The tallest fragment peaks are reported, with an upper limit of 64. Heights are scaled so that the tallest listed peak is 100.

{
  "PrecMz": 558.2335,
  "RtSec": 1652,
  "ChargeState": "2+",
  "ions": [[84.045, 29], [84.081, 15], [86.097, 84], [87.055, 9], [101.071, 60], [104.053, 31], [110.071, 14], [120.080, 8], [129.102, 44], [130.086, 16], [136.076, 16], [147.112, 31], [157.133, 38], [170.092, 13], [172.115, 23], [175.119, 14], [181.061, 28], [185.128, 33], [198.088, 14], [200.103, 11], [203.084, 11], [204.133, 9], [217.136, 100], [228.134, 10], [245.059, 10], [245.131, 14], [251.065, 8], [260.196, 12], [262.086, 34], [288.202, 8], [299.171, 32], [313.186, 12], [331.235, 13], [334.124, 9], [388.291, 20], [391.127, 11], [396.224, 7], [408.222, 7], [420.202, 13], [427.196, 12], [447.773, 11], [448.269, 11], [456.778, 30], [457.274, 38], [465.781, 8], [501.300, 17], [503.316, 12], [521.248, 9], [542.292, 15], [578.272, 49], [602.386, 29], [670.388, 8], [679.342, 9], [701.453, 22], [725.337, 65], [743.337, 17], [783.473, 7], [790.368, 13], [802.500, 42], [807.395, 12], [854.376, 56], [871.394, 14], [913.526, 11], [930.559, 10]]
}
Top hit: NM(ox)EFGTGGMR
Assignment confidence: firm
Calculated monoisotopic mass: 1114.4536 Da
Mass error: -1.0 ppm
Explained intensity: 25%
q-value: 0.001
Order not fixed by the main ion series: N1-M2, G7-M9
Peaks accounted for: immonium E-18 = 84.05; a1 = 87.06; immonium M = 104.05; immonium F = 120.08; y1 = 175.12; b2-64 = 198.09; b2-17 = 245.06; b2 = 262.09; b3 = 391.13; y4 = 420.20; y5 = 521.25; y6 = 578.27; y7 = 725.34; y8 = 854.38

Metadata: The analysed material came from Maribacter sp. MAR_2009_72. Sample details: strain: MAR_2009_72 (DSM 29384); material: cells; medium: HaHa_100V with 0.3 g/L casamino acids; treatment: galactose; dose: 2 g/L; time: harvest at OD600 0.25. The digest was prepared with trypsin. Acquired on Q Exactive HF with HCD.